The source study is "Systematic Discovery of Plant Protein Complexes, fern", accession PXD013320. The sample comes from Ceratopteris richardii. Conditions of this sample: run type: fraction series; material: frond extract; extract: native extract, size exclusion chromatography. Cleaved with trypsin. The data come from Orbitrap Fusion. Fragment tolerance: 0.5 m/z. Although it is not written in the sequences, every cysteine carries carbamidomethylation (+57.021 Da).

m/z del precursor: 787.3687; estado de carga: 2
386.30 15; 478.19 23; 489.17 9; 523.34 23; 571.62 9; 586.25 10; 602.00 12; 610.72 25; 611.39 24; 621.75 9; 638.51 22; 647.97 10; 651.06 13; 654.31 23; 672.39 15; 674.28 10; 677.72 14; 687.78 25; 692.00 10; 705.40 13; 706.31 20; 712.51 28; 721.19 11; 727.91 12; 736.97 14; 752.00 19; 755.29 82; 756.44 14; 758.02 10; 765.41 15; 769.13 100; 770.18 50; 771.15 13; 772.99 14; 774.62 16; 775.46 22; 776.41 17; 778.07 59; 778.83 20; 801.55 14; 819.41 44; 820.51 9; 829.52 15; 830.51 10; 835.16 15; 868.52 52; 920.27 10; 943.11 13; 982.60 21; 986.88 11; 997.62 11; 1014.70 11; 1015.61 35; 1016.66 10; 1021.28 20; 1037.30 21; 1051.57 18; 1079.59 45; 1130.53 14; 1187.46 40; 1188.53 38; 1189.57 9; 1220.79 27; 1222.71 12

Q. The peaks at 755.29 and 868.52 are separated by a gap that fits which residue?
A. Gap of 113.23 observed, consistent with residue mass 113.08 for leucine or isoleucine (L/I).

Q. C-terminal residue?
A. N, that is, asparagine.

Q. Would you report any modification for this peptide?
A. No, there is none to report.

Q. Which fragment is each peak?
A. 386.30: y4 | 523.34: y5 | 651.06: y12++ | 654.31: y6 | 706.31: b7 | 755.29: y7 | 756.44: y7 M+1 | 778.07: precursor-H2O++ | 819.41: b8 | 820.51: b8 M+1 | 868.52: y8 | 920.27: b9 | 1015.61: y9 | 1016.66: y9 M+1 | 1051.57: b10 | 1130.53: y10 | 1187.46: y11

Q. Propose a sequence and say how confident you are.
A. GSEIGDFLTMHPGVN
Confidence: secure

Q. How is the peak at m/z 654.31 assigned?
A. Peak m/z 654.31 -> y6: the last 6 residues (MHPGVN), charge 1+.

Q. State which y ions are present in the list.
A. y4, y5, y6, y7, y8, y9, y10, y11 and y12.